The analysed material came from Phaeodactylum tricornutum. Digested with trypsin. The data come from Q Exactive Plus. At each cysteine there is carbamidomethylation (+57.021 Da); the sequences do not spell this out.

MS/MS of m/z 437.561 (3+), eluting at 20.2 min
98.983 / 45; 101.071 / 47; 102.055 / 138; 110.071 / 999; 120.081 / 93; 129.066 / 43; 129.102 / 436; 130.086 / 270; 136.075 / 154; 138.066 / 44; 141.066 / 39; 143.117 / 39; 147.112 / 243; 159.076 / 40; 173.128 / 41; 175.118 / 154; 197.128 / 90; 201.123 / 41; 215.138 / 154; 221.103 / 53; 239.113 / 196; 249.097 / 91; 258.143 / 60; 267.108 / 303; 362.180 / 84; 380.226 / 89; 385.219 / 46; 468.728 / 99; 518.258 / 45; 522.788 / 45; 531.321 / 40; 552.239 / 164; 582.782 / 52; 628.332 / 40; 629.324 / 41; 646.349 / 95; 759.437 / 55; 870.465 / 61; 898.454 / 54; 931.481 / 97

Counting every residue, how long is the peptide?
11 residues in total.

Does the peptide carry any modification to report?
Nope.

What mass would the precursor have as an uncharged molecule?
The value is 1309.661 Da, the product of (m/z − 1.00728) and 3.

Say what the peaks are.
102.055 = imm(E), 110.071 = imm(H), 129.102 = y1-H2O, 130.086 = y1-NH3, 147.112 = y1, 239.113 = a2, 249.097 = b2-H2O, 258.143 = y2-H2O, 267.108 = b2, 362.180 = b3-H2O, 380.226 = y6^2, 385.219 = LDR internal, 468.728 = b8^2, 518.258 = b9^2, 522.788 = y9^2, 531.321 = y4, 552.239 = b5, 582.782 = b10^2, 628.332 = y5-H2O, 629.324 = y5-NH3, 646.349 = y5, 759.437 = y6, 931.481 = y8

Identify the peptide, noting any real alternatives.
HELGDLDRVEK
Match probability: 99%

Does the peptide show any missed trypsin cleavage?
1 missed: after R8.

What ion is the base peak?
The identity of the m/z 110.071 peak is imm(H): the immonium ion of histidine.

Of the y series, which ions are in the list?
y1, y4, y5, y6, y8 and y9.

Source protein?
Endoribonuclease L-PSP/chorismate mutase-like domain-containing protein (PTTT1_LOCUS18517, A0A8J9T444), residues 107 to 117.